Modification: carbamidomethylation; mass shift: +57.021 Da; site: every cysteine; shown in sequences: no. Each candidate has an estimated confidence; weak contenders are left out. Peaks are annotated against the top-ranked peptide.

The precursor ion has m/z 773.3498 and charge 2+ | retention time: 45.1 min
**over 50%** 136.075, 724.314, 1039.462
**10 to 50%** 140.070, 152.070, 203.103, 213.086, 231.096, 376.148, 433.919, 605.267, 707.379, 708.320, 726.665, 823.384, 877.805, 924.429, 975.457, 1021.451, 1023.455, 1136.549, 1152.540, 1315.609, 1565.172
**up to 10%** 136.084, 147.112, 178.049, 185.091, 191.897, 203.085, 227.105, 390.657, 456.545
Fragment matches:
- y(1) +K, 147.112
- y(6), 724.314
- y(7) +V, 823.384
- y(8) +T, 924.429
- y(9) +D, 1039.462
- y(10) +L, 1152.540
- y(11) +Y, 1315.609
- b(2) +ET, 231.096
- y(9)-CH4SO, 975.457
- y(9)-H2O, 1021.451
- b(2)-H2O, 213.086
- b(3)-H2O, 376.148
- a(2), 203.103
- immonium Y, 136.075
Ranking:
1) ETYLDTVTEEM(ox)AK	99%
Chemical formula: C65H104N14O27S
Intensity explained: 69%
Bonds covered: 7 of 12
Protein match: Uncharacterized protein KIAA0825 (KIAA0825, Q8IV33)
Location: 277-289
Organism: Homo sapiens
Measured neutral mass: 1544.685 Da

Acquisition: organism=Homo sapiens. Proteins were cut into peptides with trypsin. The fragments were produced by HCD.